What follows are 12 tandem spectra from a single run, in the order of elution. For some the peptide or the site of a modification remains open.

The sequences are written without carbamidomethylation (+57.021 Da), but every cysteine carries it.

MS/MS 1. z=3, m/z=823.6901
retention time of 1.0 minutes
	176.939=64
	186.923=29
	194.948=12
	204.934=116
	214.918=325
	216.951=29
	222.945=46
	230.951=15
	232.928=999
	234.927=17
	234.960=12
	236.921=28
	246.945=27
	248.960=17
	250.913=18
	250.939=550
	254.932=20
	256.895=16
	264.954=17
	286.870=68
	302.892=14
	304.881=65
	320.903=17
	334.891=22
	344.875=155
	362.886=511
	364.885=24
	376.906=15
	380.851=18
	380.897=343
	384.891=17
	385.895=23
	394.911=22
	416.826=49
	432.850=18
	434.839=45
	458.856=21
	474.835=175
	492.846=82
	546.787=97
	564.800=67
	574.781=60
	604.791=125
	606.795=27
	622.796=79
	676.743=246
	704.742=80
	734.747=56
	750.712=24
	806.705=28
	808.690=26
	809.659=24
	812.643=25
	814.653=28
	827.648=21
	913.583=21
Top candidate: none found

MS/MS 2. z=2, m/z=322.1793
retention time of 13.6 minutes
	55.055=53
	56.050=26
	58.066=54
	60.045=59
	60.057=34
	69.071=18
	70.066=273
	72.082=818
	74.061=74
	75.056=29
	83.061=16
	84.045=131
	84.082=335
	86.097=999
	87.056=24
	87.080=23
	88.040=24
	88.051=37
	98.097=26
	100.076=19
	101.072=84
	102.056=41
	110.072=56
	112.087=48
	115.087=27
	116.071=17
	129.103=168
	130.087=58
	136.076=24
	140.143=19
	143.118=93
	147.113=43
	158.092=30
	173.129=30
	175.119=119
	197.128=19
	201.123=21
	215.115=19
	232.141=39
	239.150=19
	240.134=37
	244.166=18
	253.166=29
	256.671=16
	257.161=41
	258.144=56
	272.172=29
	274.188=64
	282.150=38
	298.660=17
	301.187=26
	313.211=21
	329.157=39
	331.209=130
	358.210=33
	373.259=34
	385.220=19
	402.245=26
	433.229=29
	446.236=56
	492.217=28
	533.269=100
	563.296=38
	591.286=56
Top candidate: no peptide assigned

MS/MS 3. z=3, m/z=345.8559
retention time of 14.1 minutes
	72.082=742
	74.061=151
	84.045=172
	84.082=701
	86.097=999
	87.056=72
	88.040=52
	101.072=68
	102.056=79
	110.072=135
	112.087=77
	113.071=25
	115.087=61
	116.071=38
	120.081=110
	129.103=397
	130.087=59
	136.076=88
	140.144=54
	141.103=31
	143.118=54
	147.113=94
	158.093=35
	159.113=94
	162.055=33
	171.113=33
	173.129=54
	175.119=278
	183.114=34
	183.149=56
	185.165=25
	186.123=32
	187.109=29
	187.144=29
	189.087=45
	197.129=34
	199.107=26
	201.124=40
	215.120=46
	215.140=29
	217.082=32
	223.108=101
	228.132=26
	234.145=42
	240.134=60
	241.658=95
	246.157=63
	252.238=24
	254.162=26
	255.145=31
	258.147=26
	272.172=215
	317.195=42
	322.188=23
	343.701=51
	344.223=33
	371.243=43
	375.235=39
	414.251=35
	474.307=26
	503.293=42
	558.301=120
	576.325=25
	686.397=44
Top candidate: VSYKGSPAAR [99%]
Molecular formula: C45H74N14O14
Protein match: SWI/SNF-related matrix-associated actin-dependent regulator of chromatin subfamily A member 4 (SMARCA4, P51532)
Annotated peaks:
mz,ion
175.119,y(1)
246.157,y(2)
317.195,y(3)
414.251,y(4)
558.301,y(6)
686.397,y(7)
343.701,y(7)(2+)
187.109,b(2)
158.093,y(1)-NH3
159.113,a(2)
240.134,int PAA
72.082,V immonium
84.082,K-NH3 immonium
112.087,R-NH3 immonium
136.076,Y immonium

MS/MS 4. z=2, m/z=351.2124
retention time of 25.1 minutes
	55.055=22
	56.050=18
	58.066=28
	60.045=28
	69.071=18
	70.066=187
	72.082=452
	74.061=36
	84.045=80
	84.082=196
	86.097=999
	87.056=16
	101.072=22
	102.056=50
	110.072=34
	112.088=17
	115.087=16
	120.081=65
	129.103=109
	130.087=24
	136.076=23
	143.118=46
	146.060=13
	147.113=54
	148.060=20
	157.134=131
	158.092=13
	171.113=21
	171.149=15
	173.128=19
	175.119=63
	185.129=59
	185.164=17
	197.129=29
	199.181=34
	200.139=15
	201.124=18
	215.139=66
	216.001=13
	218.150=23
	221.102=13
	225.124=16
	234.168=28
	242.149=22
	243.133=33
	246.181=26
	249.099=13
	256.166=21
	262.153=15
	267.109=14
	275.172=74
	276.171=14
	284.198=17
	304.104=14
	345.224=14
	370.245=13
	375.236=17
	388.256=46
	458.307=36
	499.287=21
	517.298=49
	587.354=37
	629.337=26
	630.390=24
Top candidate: ALELGAK [95%]
Molecular formula: C31H56N8O10
Annotated peaks:
mz,ion
147.113,y(1)
218.150,y(2)
275.172,y(3)
388.256,y(4)
517.298,y(5)
185.129,b(2)
129.103,y(1)-H2O
130.087,y(1)-NH3
200.139,y(2)-H2O
201.124,y(2)-NH3
370.245,y(4)-H2O
499.287,y(5)-H2O
157.134,a(2)
143.118,int LG-CO
171.113,int LG
215.139,int LE-CO
225.124,int LE-H2O
242.149,int LGA
243.133,int LE
84.045,E-H2O immonium
84.082,K-NH3 immonium
86.097,L/I immonium
102.056,E immonium

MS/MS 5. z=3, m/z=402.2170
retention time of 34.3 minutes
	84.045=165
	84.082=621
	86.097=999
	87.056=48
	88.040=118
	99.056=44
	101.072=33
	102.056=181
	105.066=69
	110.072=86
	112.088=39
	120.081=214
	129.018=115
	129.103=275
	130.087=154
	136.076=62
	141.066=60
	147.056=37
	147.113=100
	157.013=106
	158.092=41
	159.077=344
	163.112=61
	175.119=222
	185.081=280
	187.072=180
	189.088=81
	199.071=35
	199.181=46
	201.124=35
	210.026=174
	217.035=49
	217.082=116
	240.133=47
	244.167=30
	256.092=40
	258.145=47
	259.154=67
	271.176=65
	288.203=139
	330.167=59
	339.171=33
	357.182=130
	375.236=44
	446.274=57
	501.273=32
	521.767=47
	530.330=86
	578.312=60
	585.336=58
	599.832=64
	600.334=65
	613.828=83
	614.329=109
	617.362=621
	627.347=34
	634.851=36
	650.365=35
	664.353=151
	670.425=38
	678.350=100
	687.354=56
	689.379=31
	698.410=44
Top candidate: no confident match

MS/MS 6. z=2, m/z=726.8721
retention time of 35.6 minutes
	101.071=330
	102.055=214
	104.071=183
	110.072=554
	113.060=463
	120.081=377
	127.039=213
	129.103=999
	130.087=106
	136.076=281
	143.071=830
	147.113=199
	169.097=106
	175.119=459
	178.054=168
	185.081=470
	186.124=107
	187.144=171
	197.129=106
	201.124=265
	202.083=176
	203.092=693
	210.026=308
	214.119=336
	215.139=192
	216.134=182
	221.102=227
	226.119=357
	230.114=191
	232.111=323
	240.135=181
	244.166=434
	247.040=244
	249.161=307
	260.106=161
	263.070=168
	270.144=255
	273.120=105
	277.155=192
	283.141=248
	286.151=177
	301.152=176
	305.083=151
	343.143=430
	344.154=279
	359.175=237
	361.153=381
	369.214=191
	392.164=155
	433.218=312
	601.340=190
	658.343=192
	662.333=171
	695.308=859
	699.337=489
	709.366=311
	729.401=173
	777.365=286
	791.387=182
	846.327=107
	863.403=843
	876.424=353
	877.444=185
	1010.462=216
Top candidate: no peptide assigned

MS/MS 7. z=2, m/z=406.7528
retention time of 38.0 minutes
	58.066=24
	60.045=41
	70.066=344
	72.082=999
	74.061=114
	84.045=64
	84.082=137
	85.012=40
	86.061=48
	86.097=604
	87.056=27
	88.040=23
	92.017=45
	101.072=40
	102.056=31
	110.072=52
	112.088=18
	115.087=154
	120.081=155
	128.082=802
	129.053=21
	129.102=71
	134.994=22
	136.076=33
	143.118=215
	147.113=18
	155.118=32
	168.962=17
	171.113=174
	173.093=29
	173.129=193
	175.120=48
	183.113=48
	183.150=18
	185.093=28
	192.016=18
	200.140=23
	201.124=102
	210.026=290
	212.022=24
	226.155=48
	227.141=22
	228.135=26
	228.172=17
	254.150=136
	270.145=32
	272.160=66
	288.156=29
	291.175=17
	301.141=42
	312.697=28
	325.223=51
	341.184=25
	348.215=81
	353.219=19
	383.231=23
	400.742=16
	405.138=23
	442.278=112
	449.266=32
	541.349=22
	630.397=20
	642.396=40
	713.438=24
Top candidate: unknown

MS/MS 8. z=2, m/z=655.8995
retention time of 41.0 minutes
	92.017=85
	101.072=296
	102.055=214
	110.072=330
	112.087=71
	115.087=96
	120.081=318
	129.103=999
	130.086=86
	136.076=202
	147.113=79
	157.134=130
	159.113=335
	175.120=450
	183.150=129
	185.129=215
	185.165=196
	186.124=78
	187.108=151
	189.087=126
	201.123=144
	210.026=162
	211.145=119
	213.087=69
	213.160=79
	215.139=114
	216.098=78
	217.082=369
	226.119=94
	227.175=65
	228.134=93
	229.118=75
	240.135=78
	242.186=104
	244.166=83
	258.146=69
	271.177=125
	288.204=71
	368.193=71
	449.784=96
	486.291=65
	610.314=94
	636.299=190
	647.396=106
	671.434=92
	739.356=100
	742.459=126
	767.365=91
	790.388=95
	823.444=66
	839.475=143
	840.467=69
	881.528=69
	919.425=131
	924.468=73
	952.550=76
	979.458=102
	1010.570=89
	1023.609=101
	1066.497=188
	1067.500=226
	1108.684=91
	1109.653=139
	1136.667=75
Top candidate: AIVERAAQLAIR [99%]
Molecular formula: C57H103N19O16
Protein match: Large ribosomal subunit protein eL32 (RPL32, P62910)
Annotated peaks:
mz,ion
175.120,y(1)
288.204,y(2)
742.459,y(7)
449.784,y(8)(2+)
185.129,b(2)
839.475,b(8)
271.177,y(2)-NH3
881.528,y(8)-NH3
1010.570,y(9)-NH3
1109.653,y(10)-NH3
157.134,a(2)
101.072,Q immonium
102.055,E immonium
112.087,R-NH3 immonium

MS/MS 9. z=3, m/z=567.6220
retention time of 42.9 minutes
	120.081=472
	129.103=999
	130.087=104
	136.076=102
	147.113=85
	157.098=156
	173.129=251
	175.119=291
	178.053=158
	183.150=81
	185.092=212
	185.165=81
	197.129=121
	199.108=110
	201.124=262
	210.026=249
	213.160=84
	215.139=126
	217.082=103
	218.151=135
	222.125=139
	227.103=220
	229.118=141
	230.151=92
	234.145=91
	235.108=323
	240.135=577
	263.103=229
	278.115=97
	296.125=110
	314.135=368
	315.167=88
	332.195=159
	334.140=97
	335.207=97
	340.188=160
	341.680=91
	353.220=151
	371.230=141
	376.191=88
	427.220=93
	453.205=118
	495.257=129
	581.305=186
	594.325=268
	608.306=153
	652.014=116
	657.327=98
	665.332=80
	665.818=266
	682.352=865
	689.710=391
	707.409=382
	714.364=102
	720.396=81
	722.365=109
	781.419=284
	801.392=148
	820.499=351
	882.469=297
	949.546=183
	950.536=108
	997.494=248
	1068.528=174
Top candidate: EKIDFADTVTKYDR [99%]
Molecular formula: C75H117N19O26
Protein match: Unconventional myosin-Ie (MYO1E, Q12965)
Annotated peaks:
mz,ion
175.119,y(1)
453.205,y(3)
581.305,y(4)
682.352,y(5)
341.680,y(5)(2+)
781.419,y(6)
882.469,y(7)
997.494,y(8)
1068.528,y(9)
608.306,y(10)(2+)
665.818,y(11)(2+)
722.365,y(12)(2+)
371.230,b(3)
665.332,y(5)-NH3
240.135,b(2)-H2O
353.220,b(3)-H2O
230.151,a(2)
334.140,int DFA
120.081,F immonium
136.076,Y immonium

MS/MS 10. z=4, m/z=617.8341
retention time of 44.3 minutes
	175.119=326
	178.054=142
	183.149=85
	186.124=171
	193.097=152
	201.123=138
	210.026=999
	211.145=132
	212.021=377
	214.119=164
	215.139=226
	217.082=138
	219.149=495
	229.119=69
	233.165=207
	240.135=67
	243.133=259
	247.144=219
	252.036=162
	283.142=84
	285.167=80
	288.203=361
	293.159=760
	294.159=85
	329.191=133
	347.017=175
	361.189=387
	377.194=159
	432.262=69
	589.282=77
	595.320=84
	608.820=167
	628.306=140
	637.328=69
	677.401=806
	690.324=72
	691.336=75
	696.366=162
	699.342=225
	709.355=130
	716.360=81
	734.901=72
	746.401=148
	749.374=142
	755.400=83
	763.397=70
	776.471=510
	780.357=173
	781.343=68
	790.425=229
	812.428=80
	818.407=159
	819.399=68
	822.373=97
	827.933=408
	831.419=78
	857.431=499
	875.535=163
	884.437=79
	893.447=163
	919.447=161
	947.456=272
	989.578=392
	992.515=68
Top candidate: no peptide assigned

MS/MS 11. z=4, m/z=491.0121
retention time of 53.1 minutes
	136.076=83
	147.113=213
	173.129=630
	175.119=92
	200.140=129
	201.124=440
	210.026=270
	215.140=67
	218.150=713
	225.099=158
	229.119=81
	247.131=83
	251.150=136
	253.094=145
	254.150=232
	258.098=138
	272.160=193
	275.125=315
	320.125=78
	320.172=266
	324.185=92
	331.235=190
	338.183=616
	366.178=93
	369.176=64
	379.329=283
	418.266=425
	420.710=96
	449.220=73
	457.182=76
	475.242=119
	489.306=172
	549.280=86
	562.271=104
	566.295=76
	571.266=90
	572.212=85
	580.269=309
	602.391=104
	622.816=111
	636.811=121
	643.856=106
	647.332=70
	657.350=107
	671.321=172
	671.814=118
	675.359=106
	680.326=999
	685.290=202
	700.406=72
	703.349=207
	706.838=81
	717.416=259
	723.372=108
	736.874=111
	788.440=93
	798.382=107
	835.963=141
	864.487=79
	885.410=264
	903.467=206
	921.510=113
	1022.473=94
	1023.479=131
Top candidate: unassigned

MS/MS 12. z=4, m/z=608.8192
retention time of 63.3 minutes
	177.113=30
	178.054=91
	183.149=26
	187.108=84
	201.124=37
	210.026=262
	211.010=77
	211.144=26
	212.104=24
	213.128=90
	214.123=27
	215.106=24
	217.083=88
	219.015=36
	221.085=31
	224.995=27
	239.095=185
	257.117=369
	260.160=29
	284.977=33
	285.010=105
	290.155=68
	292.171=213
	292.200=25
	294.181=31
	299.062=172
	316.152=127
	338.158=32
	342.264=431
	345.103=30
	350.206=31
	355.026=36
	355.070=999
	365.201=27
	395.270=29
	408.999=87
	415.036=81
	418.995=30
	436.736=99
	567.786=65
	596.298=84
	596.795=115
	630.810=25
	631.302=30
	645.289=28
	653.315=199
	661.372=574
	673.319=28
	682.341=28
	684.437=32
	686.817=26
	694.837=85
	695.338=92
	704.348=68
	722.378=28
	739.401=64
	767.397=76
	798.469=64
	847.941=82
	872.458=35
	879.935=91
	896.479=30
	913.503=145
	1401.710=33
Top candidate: no confident match

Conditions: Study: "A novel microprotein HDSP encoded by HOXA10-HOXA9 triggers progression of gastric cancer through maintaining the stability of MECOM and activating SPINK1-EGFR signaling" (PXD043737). Sample: Homo sapiens. The digesting enzyme was trypsin. Peptides were fragmented with HCD and the spectra were recorded on Q Exactive HF.